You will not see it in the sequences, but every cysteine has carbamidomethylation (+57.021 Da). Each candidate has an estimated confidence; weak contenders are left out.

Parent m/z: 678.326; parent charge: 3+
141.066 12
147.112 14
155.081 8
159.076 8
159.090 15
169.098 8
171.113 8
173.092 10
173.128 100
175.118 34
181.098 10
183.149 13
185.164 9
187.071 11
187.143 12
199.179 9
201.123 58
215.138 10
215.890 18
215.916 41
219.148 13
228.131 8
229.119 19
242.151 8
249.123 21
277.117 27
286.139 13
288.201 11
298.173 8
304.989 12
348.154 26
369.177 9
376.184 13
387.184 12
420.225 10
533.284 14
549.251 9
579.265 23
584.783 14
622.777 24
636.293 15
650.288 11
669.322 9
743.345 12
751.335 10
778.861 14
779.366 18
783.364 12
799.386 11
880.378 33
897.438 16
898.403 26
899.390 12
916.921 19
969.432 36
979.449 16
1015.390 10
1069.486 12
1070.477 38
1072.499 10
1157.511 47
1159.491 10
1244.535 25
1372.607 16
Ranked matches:
#1 TVFEALQSPTCHENMIR - 0.99
Calculated mass: 2031.9506 Da | Share of listed intensity explained: 42% | Backbone bonds with an ion: 10 of 16 | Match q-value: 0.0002 | Neutral mass: 2031.956 Da
Fragment annotation: 175.118 = y1; 288.201 = y2; 533.284 = y4; 799.386 = y6; 1157.511 = y9; 579.265 = y9^2; 1244.535 = y10; 622.777 = y10^2; 1372.607 = y11; 743.345 = y12^2; 778.861 = y13^2; 916.921 = y15^2; 201.123 = b2; 173.128 = a2; 286.139 = int SPT; 348.154 = int FEA; 376.184 = int VFE; 779.366 = y13^2 iso1

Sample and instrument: Peptides were produced with trypsin as the protease. MS/MS on Q Exactive HF-X, fragmentation by HCD.